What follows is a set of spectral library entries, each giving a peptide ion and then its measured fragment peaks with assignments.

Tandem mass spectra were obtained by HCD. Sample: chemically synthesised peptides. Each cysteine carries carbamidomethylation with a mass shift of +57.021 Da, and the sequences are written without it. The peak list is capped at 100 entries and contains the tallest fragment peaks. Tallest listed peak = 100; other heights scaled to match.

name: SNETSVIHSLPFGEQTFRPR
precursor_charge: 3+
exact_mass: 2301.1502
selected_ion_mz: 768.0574
mz: [120.080, 129.101, 143.117, 171.112, 175.118, 185.055, 185.128, 199.179, 202.082, 215.138, 243.133, 268.165, 272.169, 284.197, 300.153, 331.125, 414.166, 432.171, 484.163, 501.196, 519.203, 524.611, 527.262, 583.237, 595.319, 600.265, 601.254, 617.818, 618.307, 624.330, 638.305, 655.350, 655.840, 658.017, 674.350, 674.841, 684.368, 695.028, 701.033, 701.694, 713.347, 717.878, 726.412, 728.023, 730.351, 731.362, 736.701, 736.882, 739.045, 739.865, 740.351, 742.704, 750.402, 756.041, 756.374, 757.366, 758.888, 759.403, 759.885, 762.055, 762.386, 777.898, 786.406, 810.374, 842.951, 868.422, 882.478, 883.907, 888.403, 892.485, 907.405, 908.224, 923.464, 926.226, 932.459, 935.998, 937.477, 942.460, 944.951, 945.459, 952.454, 986.524, 1001.977, 1009.537, 1030.476, 1038.473, 1042.542, 1043.031, 1050.516, 1051.040, 1051.545, 1066.015, 1075.562, 1086.557, 1086.820, 1093.554, 1095.549, 1113.536, 1201.554, 1253.585]
intensity: [6, 7, 6, 8, 4, 6, 6, 5, 24, 5, 6, 4, 5, 5, 5, 15, 5, 8, 6, 8, 5, 5, 10, 8, 5, 8, 8, 18, 13, 19, 4, 6, 5, 16, 12, 4, 4, 12, 18, 11, 4, 44, 5, 4, 4, 11, 5, 4, 9, 6, 10, 14, 8, 5, 12, 6, 18, 18, 19, 44, 80, 6, 100, 4, 79, 5, 4, 4, 8, 27, 4, 4, 4, 4, 5, 50, 6, 4, 4, 6, 5, 50, 6, 25, 6, 9, 7, 5, 5, 19, 30, 5, 5, 4, 4, 5, 4, 7, 5, 5]
label: ["imm(F)", null, null, null, "y1", "b2-NH3", null, null, "b2", null, null, null, "y2", null, null, "b3", "b4-H2O", "b4", null, "b5-H2O", "b5", null, null, null, null, "b6-H2O", "b6-NH3", "y10 2+", null, null, null, null, null, "y17 3+", "y11 2+", null, null, null, "y18 3+", null, "b7-H2O", "y12 2+", null, null, null, "b7", null, null, "y19 3+", null, null, null, null, null, null, null, null, null, null, "precursor-H2O 3+", "precursor-NH3 3+", "y13-NH3 2+", "y13 2+", null, "y14 2+", "b8", null, null, null, "y15 2+", null, null, null, null, null, "y16 2+", null, null, null, null, null, "y17 2+", null, null, null, null, "y18-NH3 2+", null, "b10-H2O", "y18 2+", "y18 2+ M+1", null, null, null, null, null, null, null, null, null]
Probability: 99%